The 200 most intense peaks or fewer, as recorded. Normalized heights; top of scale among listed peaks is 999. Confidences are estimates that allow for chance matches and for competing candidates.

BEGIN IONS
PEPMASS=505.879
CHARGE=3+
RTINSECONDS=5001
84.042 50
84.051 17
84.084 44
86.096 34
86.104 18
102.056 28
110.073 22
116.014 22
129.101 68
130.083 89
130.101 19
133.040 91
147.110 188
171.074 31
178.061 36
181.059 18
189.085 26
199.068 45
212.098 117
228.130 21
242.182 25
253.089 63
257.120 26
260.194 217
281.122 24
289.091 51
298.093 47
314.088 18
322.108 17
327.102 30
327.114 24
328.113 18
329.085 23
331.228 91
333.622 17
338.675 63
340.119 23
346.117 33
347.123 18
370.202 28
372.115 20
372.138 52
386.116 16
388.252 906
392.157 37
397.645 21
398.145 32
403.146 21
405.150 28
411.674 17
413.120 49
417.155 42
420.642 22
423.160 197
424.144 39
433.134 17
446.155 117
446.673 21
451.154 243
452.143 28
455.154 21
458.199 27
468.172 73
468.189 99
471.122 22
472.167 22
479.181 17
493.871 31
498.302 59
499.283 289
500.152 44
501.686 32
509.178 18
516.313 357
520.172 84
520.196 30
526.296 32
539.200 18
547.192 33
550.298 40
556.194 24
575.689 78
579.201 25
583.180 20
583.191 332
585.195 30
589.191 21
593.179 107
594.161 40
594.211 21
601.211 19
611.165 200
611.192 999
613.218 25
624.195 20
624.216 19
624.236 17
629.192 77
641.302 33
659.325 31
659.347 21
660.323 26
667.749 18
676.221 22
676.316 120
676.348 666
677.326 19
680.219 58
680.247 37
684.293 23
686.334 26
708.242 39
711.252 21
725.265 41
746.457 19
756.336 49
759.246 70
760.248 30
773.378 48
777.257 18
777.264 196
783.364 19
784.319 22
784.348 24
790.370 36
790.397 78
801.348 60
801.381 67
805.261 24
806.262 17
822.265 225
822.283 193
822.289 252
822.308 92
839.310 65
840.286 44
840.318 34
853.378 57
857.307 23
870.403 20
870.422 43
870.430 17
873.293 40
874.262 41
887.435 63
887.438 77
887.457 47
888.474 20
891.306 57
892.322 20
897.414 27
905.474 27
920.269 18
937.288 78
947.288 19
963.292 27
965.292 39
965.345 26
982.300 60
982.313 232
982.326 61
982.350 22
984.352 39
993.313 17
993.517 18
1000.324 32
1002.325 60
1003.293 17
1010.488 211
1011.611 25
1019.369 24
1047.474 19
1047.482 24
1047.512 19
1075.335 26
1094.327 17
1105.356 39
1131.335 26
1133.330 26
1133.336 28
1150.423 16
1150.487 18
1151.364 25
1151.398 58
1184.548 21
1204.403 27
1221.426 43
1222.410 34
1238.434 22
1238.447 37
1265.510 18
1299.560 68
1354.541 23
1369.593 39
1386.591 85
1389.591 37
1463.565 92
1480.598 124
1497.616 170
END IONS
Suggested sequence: ESDHC(+57.02)PNC(+57.02)QGALK (very strong)
Modifications: carbamidomethylation on C5 and carbamidomethylation on C8; Elemental formula: C59H94N20O23S2; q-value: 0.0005; From protein: Proline--tRNA ligase (proS, A0AAE7AR09); Position in protein: 397-409; Observed mass: 1514.615 Da; Residues the ladder does not order: none
What each peak is:
86.096  immonium L/I
102.056  a1
110.073  immonium H
129.101  y1-18
147.110  y1
189.085  a2
199.068  b2-18
260.194  y2
331.228  y3
338.675  y6^2+
346.117  internal C(+57.02)QG
388.252  y4
413.120  internal DHC(+57.02)
417.155  internal C(+57.02)QGA
420.642  b7^2+
451.154  b4-18
499.283  y5-17
500.152  internal SDHC(+57.02)
516.313  y5
611.192  b5-18
629.192  b5
659.325  y6-17
660.323  y6-17 iso1
676.348  y6
708.242  b6-18
790.397  y7
822.283  b7-18
840.286  b7
870.422  y8-17
887.438  y8
982.313  b8-18
1000.324  b8
1047.474  y9
1184.548  y10
1238.447  b11-18
1299.560  y11
1386.591  y12

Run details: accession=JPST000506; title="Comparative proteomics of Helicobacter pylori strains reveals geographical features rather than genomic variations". Sample details: organism: Helicobacter pylori. Cleavage enzyme: trypsin.